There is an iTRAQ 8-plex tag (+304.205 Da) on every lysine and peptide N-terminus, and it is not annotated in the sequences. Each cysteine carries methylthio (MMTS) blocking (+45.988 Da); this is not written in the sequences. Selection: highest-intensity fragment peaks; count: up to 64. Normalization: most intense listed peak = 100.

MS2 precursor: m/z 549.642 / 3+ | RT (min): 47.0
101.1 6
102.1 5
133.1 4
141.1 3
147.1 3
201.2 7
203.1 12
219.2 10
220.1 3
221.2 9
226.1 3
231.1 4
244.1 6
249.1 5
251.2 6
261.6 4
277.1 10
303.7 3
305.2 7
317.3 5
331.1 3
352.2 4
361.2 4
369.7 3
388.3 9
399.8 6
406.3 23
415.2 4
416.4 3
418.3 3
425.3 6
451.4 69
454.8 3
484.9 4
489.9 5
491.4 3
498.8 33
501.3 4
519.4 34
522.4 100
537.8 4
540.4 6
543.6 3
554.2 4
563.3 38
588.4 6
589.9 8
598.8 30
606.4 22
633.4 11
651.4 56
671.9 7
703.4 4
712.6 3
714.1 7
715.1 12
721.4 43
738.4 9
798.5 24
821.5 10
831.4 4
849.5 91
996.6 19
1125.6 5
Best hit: TLSDQFEAK
ID confidence: 99%
Runners-up: none in contention
Formula: C59[13C]14H119N17[15N]2O23; Cleavages seen: 8 of 8; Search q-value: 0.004; Precursor neutral mass: 1645.904 Da
Ion assignments: y1 2+ 226.1; b4-H2O 2+ 352.2; b4 2+ 361.2; y4 2+ 399.8; b1 406.3; b5 2+ 425.3; y1 451.4; b6-H2O 2+ 489.9; a2 491.4; b6 2+ 498.8; b2-H2O 501.3; b2 519.4; y2 522.4; b7-H2O 2+ 554.2; b7 2+ 563.3; b3-H2O 588.4; b8-H2O 2+ 589.9; b8 2+ 598.8; b3 606.4; y3-H2O 633.4; y3 651.4; b4-H2O 703.4; b4 721.4; y4 798.5; a5 821.5; b5-H2O 831.4; b5 849.5; b6 996.6; b7 1125.6

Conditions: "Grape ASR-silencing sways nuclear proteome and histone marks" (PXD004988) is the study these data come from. Sample source (organism): Vitis vinifera. Recorded for this sample: strain: 41B embryogenic cell line; material: nuclei of embryogenic suspension cells; medium: half-strength MS medium with glycerol, maltose and naphthoxyacetic acid; extract: NaCl fraction (nucleosolic proteins); itraq mix: wild type (4 channels) and VvMSA-RNAi (4 channels). The proteins were cleaved with trypsin. Mass spectrometer: LTQ Orbitrap Velos. Expect fragment mass errors of up to 0.5 m/z.